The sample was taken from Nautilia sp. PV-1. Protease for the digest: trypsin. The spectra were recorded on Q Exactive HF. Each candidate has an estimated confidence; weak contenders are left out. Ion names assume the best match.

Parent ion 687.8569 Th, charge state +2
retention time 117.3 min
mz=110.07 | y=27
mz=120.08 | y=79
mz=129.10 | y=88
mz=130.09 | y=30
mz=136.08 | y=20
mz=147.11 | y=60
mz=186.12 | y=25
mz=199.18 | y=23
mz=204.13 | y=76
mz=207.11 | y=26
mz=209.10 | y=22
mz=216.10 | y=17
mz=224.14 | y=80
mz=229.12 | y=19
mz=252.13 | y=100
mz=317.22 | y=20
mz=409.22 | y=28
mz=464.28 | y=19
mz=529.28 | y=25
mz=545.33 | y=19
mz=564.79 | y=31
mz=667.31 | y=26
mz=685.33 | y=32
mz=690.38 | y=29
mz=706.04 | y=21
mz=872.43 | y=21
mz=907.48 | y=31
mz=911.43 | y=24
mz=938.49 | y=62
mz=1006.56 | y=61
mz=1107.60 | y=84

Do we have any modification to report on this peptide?
Modifications to report: none.

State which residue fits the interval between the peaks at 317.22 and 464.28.
Taking the difference yields 147.06, in agreement with phenylalanine (F), residue mass 147.07.

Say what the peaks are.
{"110.07": "imm(H)", "120.08": "imm(F)", "129.10": "y1-H2O", "130.09": "y1-NH3", "147.11": "y1", "186.12": "y2-H2O", "204.13": "y2", "209.10": "AH internal", "229.12": "b2", "317.22": "y3", "464.28": "y4", "529.28": "y9-H2O 2+", "564.79": "y10-H2O 2+", "667.31": "b6-H2O", "685.33": "b6", "690.38": "y6", "911.43": "b8", "938.49": "y8"}

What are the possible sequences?
LDAHTFPEFLGK
Certainty: 99%
Not ruled out: none found

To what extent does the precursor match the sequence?
The calculated value is m/z 687.8563, and the resulting error is +0.9 ppm.